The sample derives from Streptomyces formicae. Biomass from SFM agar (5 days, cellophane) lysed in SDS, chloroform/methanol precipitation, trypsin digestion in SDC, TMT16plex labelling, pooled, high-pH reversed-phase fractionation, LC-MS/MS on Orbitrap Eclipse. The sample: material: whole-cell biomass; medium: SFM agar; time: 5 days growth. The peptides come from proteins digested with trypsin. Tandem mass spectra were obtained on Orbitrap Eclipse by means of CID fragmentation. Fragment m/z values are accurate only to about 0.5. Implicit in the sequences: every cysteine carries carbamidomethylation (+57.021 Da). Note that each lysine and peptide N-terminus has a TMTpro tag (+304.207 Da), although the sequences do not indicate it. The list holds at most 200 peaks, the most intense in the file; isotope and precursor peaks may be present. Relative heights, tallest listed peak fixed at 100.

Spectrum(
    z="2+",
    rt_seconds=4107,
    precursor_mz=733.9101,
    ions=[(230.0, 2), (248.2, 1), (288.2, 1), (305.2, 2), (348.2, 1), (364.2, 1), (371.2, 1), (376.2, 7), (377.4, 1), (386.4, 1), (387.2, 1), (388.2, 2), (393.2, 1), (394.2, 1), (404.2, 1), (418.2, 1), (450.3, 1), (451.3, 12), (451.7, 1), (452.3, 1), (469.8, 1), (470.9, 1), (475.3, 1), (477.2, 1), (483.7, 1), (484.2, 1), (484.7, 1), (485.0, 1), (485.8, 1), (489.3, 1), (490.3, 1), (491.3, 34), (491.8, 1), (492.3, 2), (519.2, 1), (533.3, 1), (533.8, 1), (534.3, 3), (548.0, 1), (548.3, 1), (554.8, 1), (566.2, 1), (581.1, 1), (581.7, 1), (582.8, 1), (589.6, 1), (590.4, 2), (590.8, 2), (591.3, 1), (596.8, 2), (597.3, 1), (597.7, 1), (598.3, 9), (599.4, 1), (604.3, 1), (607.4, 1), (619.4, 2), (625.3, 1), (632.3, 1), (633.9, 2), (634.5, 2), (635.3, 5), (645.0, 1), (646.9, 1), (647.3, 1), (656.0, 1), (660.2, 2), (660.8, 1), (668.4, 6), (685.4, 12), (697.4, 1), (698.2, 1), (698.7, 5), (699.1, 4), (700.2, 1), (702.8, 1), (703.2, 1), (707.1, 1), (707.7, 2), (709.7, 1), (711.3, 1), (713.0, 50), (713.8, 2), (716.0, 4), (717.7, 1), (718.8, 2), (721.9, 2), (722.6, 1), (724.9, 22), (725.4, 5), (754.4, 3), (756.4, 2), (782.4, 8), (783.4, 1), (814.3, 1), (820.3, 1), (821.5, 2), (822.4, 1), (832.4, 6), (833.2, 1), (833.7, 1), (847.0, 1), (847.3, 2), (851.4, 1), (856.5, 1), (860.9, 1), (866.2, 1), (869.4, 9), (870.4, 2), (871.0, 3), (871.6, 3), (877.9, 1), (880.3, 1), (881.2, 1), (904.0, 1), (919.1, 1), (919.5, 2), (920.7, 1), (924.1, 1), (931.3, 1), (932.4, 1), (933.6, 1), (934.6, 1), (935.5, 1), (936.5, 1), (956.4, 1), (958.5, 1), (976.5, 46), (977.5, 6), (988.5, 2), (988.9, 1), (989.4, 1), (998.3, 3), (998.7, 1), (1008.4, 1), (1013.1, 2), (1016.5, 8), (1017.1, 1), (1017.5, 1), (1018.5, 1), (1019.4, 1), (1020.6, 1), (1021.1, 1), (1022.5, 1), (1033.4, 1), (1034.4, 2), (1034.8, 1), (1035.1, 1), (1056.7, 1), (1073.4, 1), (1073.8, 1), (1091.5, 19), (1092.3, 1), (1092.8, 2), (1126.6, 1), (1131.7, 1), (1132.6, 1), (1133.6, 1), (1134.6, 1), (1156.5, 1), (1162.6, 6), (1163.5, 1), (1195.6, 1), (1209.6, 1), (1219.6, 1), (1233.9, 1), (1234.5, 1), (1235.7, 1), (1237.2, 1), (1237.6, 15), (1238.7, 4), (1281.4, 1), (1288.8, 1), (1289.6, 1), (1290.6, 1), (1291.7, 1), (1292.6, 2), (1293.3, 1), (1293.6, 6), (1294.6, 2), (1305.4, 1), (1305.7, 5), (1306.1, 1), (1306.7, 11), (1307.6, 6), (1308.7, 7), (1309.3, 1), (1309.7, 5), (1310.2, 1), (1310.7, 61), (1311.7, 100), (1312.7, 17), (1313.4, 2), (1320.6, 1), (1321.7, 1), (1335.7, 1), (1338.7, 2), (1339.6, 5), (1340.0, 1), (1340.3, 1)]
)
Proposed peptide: ADGSFSFK
Estimated probability: 0.99
Other contenders: none close
Modifications: only the fixed ones; Molecular formula: C55[13C]14H105N11[15N]4O19; Calculated monoisotopic mass: 1465.8062 Da; Error: -0.4 ppm; Bonds covered: 7 of 7; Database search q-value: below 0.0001; Order not fixed by the main ion series: none
What each peak is: 451.3 y1 +K | 598.3 y2 +F | 685.4 y3 +S | 832.4 y4 +F | 919.5 y5 +S | 976.5 y6 +G | 1091.5 y7 +D | 376.2 b1 +A | 491.3 b2 +D | 635.3 b4 +GS | 782.4 b5 +F | 869.4 b6 +S | 1016.5 b7 +F | 668.4 y3-NH3 | 754.4 a5 | 724.9 parent-H2O(2+) | 599.4 y2+i | 783.4 b5+i | 870.4 b6+i | 920.7 y5+i | 977.5 y6+i | 1092.3 y7+i